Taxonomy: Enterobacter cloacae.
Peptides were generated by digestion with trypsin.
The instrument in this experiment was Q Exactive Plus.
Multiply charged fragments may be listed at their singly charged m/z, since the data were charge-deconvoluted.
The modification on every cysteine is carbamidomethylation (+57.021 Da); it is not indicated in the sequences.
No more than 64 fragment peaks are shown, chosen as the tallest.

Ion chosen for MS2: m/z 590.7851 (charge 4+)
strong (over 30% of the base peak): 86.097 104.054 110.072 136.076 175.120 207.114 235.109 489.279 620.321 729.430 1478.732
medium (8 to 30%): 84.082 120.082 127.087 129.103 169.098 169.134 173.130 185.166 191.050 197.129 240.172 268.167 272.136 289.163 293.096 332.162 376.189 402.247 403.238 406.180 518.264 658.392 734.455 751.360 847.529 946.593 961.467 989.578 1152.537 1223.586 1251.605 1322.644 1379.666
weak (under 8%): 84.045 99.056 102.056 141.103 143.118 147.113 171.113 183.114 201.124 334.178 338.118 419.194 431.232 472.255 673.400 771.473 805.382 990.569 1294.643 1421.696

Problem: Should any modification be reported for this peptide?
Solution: No, none to report.

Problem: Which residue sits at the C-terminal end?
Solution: R = arginine.

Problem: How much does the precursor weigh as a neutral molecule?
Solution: Computed: 2359.111 Da. Method: (m/z − 1.00728) × 4.

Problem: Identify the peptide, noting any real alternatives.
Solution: VPAYSPEAVAEHAVGMMMSLNR
Match probability: 99%
Not ruled out: none

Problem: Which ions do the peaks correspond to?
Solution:
- 175.120: y1 +R
- 289.163: y2 +N
- 402.247: y3 +L
- 489.279: y4 +S
- 620.321: y5 +M
- 751.360: y6 +M
- 376.189: y6(2+)
- 197.129: b2 +VP
- 268.167: b3 +A
- 431.232: b4 +Y
- 518.264: b5 +S
- 1251.605: b12
- 1322.644: b13 +A
- 1478.732: b15 +VG
- 272.136: y2-17
- 472.255: y4-17
- 169.134: a2
- 240.172: a3
- 403.238: a4
- 1294.643: a13
- 141.103: internal PA-28
- 143.118: internal AV-28
- 169.098: internal PA
- 171.113: internal AV
- 173.130: internal SL-28
- 183.114: internal SL-18
- 201.124: internal SL
- 207.114: internal AY-28
- 235.109: internal AY
- 332.162: internal PAY
- 419.194: internal PAYS
- 84.045: Imm-E-18
- 86.097: Imm-L/I
- 102.056: Imm-E
- 104.054: Imm-M
- 110.072: Imm-H
- 136.076: Imm-Y

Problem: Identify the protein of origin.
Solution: 2-hydroxyacid dehydrogenase (EGK68_19235, A0A3R9B1B9), residues 97 to 118; it is shared, with other genes numbering 5.

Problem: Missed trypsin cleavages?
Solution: Missed sites: 0.

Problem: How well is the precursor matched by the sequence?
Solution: That is an error of -0.4 ppm, since the calculated m/z is 590.7853.